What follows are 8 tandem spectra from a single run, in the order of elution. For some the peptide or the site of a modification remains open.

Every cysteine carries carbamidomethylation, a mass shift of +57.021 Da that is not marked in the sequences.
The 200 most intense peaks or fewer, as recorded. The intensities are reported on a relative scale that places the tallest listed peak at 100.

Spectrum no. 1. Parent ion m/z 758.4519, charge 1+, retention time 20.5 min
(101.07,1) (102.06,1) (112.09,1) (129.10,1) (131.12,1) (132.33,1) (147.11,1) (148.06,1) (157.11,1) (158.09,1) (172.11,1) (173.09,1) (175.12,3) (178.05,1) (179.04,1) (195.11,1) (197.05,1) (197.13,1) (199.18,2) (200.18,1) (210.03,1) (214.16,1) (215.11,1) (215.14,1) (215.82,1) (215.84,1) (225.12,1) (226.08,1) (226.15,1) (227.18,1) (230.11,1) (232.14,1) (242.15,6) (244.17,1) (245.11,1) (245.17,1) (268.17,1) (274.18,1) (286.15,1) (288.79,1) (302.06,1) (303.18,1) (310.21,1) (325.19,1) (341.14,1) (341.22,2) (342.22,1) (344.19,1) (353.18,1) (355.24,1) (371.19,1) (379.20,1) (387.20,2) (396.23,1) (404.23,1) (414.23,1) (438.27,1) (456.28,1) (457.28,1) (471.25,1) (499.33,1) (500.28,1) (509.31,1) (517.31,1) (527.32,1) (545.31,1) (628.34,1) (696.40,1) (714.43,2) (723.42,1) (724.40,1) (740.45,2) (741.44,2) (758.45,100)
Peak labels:
precursor	758.45
b2	242.15
y1	175.12
precursor-H2O	740.45
LL-CO internal	199.18
y4-NH3	387.20
b3	355.24
y5-NH3	500.28
y4	404.23
LL internal	227.18
Imm-R-NH3	112.09
LL-CO internal isotope	200.18
b5-H2O	509.31
b5	527.32
y5	517.31
y2	232.14
ATG internal	230.11
AT internal	173.09
y1-H2O	157.11
a1	101.07
a2	214.16
Peptide call: QLLATGR [about even, 45%] or QLLTAGR [less likely, 25%]
The peaks leave doubt about the order of one residue pair.
Measured neutral mass: 757.445 Da

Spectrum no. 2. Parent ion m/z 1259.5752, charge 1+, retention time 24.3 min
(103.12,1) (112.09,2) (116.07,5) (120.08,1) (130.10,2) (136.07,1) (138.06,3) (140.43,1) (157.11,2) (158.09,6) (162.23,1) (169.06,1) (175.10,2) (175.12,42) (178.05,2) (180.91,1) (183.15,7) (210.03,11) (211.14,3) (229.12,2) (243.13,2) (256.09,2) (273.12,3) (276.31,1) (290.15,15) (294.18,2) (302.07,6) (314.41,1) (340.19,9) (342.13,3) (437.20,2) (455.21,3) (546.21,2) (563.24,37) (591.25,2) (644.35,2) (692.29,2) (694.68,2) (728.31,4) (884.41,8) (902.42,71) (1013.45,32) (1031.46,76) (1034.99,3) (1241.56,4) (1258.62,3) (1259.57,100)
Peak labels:
precursor	1259.57
y9	1031.46
y8	902.42
y1	175.12
y5	563.24
y9-H2O	1013.45
y2	290.15
EPL internal	340.19
y8-H2O	884.41
PL-CO internal	183.15
precursor-H2O	1241.56
PL internal	211.14
DEP internal	342.13
b4	455.21
y6	692.29
b2	229.12
y5-NH3	546.21
LE internal	243.13
Imm-R-NH3	112.09
y1-H2O	157.11
Peptide call: IDEPLEGSEDR [almost certain, 99%]
Modifications: none
Elemental formula: C51H82N14O23
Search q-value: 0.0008
Protein: Heterogeneous nuclear ribonucleoprotein K (Hnrnpk, P61979)
Measured neutral mass: 1258.568 Da

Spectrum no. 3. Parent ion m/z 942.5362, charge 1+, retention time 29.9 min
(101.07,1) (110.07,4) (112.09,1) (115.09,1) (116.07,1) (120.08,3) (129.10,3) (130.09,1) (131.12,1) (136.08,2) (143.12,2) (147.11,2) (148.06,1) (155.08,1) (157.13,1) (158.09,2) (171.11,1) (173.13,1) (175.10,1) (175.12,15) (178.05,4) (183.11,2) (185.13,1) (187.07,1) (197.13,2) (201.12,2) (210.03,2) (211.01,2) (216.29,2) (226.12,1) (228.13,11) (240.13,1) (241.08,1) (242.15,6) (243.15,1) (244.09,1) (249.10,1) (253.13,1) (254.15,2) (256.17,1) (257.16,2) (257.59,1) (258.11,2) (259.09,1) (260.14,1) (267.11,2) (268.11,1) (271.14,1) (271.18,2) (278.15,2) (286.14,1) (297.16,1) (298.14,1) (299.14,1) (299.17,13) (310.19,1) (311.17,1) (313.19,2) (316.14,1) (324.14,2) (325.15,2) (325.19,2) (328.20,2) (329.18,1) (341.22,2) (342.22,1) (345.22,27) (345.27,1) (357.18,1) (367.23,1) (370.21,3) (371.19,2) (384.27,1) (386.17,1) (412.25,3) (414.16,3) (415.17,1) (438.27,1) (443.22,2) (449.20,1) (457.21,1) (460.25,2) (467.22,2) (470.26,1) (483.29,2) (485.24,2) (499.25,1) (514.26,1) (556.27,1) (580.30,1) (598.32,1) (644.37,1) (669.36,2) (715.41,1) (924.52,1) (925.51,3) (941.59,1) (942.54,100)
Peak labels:
precursor	942.54
y3	345.22
y1	175.12
b4	299.17
b3	228.13
AVA internal	242.15
b5	412.25
precursor-NH3	925.51
y4	460.25
ADA internal	258.11
AIAD internal	371.19
a4	271.18
b8	669.36
AV-CO internal	143.12
b6	483.29
AI internal	185.13
AV internal	171.11
AVA internal isotope	243.15
b7	598.32
y5-NH3	514.26
AD internal	187.07
y7	715.41
ADAV internal	357.18
precursor-H2O	924.52
Imm-R-NH3	112.09
y6	644.37
AI-CO internal	157.13
b7-H2O	580.30
a2	101.07
AIA internal	256.17
Peptide call: GAVAIADAVR [almost certain, 99%]
Modifications: none
Elemental formula: C40H71N13O13
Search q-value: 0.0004
Protein: Ran GTPase-activating protein 1 (Rangap1, P46061)
Measured neutral mass: 941.529 Da

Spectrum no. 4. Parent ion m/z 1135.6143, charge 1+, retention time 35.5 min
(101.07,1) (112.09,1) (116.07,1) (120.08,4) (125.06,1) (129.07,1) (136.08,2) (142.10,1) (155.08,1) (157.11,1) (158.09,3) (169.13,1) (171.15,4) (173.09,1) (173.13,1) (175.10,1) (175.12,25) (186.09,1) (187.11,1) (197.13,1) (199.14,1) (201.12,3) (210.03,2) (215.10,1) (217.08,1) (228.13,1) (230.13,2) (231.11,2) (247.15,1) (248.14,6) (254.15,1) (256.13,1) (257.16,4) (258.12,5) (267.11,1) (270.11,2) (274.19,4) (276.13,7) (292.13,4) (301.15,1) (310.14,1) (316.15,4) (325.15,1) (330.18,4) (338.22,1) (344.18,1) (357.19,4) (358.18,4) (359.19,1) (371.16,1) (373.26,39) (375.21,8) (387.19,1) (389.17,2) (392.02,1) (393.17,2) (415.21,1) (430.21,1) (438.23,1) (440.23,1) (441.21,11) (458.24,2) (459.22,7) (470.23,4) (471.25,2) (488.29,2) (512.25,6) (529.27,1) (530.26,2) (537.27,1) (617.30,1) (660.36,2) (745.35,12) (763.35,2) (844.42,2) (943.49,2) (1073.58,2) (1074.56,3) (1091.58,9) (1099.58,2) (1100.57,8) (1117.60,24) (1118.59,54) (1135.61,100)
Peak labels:
precursor	1135.61
precursor-NH3	1118.59
y3	373.26
y1	175.12
precursor-H2O	1117.60
b7-H2O	745.35
b3	375.21
b2	276.13
a2	248.14
y2	274.19
VV-CO internal	171.15
Imm-F	120.08
TDV internal	316.15
VT internal	201.12
b9-H2O	943.49
b5-NH3	530.26
TATD internal	389.17
y4	488.29
y6	660.36
b8-H2O	844.42
b7	763.35
TA internal	173.09
TD internal	217.08
VV internal	199.14
b5-H2O	529.27
Imm-R-NH3	112.09
a1	101.07
DV internal	215.10
FV internal	247.15
VT-CO internal	173.13
TA-H2O internal	155.08
DV-CO internal	187.11
ATDV internal	387.19
y1-H2O	157.11
Peptide call: QFVTATDVVR [almost certain, 99%]
Modifications: none
Elemental formula: C50H82N14O16
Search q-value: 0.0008
Protein: Plastin-2 (Lcp1, Q61233)
Measured neutral mass: 1134.607 Da

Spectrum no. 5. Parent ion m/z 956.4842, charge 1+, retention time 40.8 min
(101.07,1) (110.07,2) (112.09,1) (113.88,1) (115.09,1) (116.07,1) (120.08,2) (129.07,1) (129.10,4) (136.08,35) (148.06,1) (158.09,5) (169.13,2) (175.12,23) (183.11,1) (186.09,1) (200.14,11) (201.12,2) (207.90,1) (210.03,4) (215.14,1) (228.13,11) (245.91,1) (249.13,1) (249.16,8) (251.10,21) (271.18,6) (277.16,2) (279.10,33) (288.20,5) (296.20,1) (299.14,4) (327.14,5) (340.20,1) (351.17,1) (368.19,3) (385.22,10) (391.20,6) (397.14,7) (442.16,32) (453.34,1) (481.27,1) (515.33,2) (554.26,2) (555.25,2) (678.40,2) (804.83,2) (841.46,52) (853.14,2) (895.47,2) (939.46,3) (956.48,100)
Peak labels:
precursor	956.48
y6	841.46
Imm-Y	136.08
b2	279.10
b3	442.16
y1	175.12
a2	251.10
IN internal	228.13
IN-CO internal	200.14
YI-CO internal	249.16
YIN internal	391.20
y2	288.20
YY internal	327.14
YY-CO internal	299.14
precursor-NH3	939.46
YYIN internal	554.26
b4	555.25
YI internal	277.16
y4	515.33
y5	678.40
Imm-R-NH3	112.09
Peptide call: DYYINIR [almost certain, 99%]
Modifications: none
Elemental formula: C44H65N11O13
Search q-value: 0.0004
Protein: ATP-dependent RNA helicase DHX15 (Dhx15, O35286)
Measured neutral mass: 955.477 Da

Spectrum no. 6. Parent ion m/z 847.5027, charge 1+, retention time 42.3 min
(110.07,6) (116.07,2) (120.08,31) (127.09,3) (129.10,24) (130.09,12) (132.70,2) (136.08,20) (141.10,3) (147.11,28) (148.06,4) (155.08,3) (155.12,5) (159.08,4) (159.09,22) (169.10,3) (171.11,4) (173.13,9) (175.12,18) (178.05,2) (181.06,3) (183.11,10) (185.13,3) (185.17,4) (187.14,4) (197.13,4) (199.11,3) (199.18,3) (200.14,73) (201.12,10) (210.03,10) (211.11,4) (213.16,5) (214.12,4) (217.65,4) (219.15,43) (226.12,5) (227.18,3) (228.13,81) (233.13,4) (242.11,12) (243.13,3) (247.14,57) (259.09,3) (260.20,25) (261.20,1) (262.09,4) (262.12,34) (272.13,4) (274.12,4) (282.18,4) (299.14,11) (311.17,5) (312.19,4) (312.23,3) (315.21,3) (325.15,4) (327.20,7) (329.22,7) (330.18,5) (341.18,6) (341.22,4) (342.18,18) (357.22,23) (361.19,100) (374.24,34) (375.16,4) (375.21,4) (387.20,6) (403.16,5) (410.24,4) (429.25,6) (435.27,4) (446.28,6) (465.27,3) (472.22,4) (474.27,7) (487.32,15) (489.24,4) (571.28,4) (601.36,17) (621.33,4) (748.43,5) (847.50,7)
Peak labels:
b3	361.19
b2	247.14
a2	219.15
y3	374.24
Imm-F	120.08
y1	147.11
y2	260.20
y1-H2O	129.10
NIN internal	342.18
y5	601.36
y4	487.32
b4	474.27
precursor	847.50
a4	446.28
y6	748.43
b5-NH3	571.28
INL internal	341.22
y2 isotope	261.20
Peptide call: VFNINLK [almost certain, 98%]
Modifications: none
Elemental formula: C40H66N10O10
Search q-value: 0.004
Measured neutral mass: 846.495 Da

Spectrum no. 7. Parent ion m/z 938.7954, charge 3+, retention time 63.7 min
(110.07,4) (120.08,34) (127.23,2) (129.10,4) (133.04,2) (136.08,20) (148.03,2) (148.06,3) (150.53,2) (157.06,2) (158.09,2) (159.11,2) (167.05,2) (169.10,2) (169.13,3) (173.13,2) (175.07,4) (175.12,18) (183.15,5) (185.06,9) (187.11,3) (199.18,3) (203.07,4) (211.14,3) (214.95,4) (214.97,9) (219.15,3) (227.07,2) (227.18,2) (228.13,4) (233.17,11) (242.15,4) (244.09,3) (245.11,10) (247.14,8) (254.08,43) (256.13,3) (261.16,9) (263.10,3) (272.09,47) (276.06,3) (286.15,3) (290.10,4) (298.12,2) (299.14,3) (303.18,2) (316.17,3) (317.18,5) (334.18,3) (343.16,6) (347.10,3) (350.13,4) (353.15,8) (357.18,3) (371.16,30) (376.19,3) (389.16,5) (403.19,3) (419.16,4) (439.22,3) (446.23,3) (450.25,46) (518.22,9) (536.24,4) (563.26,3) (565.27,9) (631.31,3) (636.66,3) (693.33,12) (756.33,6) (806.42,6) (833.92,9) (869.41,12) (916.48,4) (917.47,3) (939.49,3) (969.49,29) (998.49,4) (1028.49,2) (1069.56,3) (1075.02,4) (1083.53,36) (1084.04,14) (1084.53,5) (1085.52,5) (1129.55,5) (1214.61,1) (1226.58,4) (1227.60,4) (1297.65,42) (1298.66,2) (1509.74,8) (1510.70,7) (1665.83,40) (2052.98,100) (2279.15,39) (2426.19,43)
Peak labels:
y18	2052.98
b3-H2O	272.09
y3	450.25
y21	2426.19
y11	1297.65
y14	1665.83
y20	2279.15
y19^2	1083.53
Imm-F	120.08
b4-H2O	371.16
y7	969.49
Imm-Y	136.08
y1	175.12
y19^2 isotope	1084.04
y5	693.33
FI-CO internal	233.17
FI internal	261.16
b2-H2O	185.06
b5-H2O	518.22
y4	565.27
VF internal	247.14
y13	1509.74
y6	806.42
y19^2 2nd isotope	1084.53
b4	389.16
b2	203.07
LQ internal	242.15
y17^2	998.49
b3	290.10
b5	536.24
y19-NH3^2	1075.02
a2	175.07
b6-H2O	631.31
SVF internal	334.18
SVF-H2O internal	316.17
LQD internal	357.18
y2-NH3	286.15
VF-CO internal	219.15
DF internal	263.10
SV internal	187.11
QD internal	244.09
IL-CO internal	199.18
y2	303.18
y11 isotope	1298.66
y1-NH3	158.09
SV-CO internal	159.11
SV-H2O internal	169.10
IL internal	227.18
Peptide call: DSSVFILGNTDRPDASAVYLQDFQR [almost certain, 99%]
Modifications: none
Elemental formula: C123H188N34O42
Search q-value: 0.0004
Protein: 1-phosphatidylinositol 4,5-bisphosphate phosphodiesterase gamma-2 (Plcg2, Q8CIH5)
Measured neutral mass: 2813.364 Da

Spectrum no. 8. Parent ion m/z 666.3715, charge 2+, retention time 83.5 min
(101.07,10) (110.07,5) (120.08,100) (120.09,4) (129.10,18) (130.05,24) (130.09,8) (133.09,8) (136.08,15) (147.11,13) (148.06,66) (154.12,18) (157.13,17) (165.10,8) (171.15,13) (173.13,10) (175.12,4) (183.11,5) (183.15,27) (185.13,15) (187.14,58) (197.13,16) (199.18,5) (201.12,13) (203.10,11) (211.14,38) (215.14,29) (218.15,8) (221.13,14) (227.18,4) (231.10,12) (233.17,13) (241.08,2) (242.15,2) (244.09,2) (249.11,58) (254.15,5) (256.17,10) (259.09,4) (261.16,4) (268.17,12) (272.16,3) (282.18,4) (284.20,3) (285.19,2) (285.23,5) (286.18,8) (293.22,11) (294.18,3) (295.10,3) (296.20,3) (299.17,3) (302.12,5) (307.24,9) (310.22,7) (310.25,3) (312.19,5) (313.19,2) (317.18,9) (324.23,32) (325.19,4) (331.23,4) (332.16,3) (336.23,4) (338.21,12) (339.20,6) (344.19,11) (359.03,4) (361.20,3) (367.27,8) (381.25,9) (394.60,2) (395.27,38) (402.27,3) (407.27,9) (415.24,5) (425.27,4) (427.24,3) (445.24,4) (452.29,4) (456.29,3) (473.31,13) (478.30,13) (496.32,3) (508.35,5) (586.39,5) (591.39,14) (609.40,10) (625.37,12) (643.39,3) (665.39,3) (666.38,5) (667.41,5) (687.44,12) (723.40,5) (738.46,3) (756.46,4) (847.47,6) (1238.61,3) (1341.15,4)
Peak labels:
Imm-F	120.08
y1-H2O	129.10
a2	197.13
y5	473.31
y1	147.11
y2-NH3	201.12
y7	687.44
b3	338.21
TLA-H2O internal	268.17
LAA internal	256.17
Imm-Q	101.07
y2	218.15
TLA internal	286.18
y1-NH3	130.09
a3	310.22
y8	847.47
precursor^2	666.38
y6	586.39
y8-H2O^2	415.24
y3	331.23
y4	402.27
y5-NH3	456.29
y6-NH3^2	285.19
Peptide call: [Gln->pyro-Glu]-QIIFCTLAALAK [almost certain, 99%]
Modifications: cyclisation to pyroglutamate on the N-terminus
Elemental formula: C62H102N14O16S
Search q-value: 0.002
Protein: tRNA (guanine(27)-N(2))-dimethyltransferase (Trmt1l, A2RSY6)
Measured neutral mass: 1330.728 Da

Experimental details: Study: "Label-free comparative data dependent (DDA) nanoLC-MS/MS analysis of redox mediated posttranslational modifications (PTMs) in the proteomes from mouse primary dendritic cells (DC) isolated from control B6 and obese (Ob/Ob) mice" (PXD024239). The material is from Mus musculus. Splenic dendritic cells (Flt3-L expanded) lysed; reduced (TCEP), alkylated (iodoacetamide), digested with Lys-C, trypsin and Glu-C; C18 desalted. Easy nLC 1000, 120 min gradient, Q Exactive HF positive DDA top15 HCD; technical duplicates. The sample was digested using trypsin. Instrument used: Q Exactive HF.